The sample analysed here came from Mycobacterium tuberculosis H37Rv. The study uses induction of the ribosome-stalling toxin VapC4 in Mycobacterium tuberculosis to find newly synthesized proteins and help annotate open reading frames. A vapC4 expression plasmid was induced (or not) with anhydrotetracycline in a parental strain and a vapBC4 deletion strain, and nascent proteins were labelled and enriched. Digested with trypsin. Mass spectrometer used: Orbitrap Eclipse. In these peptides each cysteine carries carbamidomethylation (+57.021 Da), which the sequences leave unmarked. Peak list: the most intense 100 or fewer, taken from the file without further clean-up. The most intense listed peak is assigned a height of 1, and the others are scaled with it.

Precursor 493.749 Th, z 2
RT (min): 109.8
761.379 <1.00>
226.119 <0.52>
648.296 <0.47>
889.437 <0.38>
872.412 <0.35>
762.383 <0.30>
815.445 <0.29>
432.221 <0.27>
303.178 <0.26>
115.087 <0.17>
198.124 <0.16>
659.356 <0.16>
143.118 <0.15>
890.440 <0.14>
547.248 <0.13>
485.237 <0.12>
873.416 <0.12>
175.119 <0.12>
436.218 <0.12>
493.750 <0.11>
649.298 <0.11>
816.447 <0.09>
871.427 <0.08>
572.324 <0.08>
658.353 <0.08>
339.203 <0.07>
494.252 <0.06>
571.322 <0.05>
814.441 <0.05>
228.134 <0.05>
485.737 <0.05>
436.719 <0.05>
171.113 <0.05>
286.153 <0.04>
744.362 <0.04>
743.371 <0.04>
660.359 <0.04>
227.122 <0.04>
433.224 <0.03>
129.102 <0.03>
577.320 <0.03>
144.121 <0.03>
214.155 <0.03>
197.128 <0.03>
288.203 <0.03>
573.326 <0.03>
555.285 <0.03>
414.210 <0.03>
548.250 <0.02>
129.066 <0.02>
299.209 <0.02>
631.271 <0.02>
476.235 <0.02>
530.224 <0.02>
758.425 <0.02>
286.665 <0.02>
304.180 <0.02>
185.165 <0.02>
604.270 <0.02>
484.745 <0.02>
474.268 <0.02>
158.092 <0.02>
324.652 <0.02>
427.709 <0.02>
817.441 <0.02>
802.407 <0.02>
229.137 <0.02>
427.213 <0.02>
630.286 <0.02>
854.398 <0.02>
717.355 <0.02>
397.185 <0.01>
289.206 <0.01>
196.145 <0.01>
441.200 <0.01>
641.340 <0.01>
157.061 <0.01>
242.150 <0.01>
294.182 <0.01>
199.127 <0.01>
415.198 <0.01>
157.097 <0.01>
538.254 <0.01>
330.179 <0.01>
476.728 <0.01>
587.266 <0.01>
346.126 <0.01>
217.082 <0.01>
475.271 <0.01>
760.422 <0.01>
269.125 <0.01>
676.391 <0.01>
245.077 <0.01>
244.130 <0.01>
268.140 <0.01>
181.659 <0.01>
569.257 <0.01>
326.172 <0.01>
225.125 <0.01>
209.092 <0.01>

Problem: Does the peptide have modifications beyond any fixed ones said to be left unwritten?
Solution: No.

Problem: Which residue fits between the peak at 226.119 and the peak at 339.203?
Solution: The step is 113.084; leucine or isoleucine (L/I) has residue mass 113.084 and matches it.

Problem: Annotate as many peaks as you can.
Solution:
158.092  y1-17
175.119  y1
198.124  a2
199.127  a2 M+1
209.092  b2-17
214.155  int(QL-28)
217.082  int(TD)
226.119  b2
227.122  b2 M+1
242.150  int(QL)
245.077  int(DE)
286.153  y2-17
303.178  y2
304.180  y2 M+1
324.652  y5^2
339.203  b3
346.126  int(TDE)
414.210  y3-18
415.198  y3-17
432.221  y3
433.224  y3 M+1
436.218  y7-18^2
436.719  y7-18^2 M+1
484.745  precursor-18^2
485.237  precursor-17^2
485.737  precursor-17^2 M+1
493.750  precursor^2
494.252  precursor^2 M+1
530.224  y4-17
538.254  b5-17
547.248  y4
548.250  y4 M+1
630.286  y5-18
631.271  y5-17
648.296  y5
649.298  y5 M+1
743.371  y6-18
761.379  y6
762.383  y6 M+1
871.427  y7-18
872.412  y7-17
873.416  y7-17 M+1
889.437  y7
890.440  y7 M+1

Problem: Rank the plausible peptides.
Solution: PQLTDEQR - secure

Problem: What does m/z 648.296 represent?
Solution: mz=648.296; ion=y5; description=the last 5 residues (TDEQR), charge 1+

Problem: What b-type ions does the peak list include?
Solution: b2 and b3.

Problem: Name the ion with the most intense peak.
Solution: m/z 761.379, ion y6, the last 6 residues (LTDEQR), charge 1+.